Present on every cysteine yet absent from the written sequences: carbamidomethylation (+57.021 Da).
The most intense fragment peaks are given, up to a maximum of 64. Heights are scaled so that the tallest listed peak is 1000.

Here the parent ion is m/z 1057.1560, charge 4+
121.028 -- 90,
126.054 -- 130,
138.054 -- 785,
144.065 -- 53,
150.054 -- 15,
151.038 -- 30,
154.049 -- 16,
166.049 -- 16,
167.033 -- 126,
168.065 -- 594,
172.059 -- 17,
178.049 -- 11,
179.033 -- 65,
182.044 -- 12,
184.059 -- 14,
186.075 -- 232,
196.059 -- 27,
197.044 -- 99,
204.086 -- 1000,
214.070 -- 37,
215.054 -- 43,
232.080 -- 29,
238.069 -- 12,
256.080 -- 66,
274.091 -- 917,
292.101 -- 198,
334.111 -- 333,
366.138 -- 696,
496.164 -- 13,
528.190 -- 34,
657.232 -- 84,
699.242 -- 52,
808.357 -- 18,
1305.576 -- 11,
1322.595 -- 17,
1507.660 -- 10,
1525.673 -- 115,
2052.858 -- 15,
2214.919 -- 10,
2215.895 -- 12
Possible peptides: no reliable match
Observed mass: 4224.595 Da

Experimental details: The sample originates from Equus caballus. Sample details: material: pregnant mare serum gonadotropin product; product: company B. Peptides were generated by digestion with trypsin. Instrument | Q Exactive.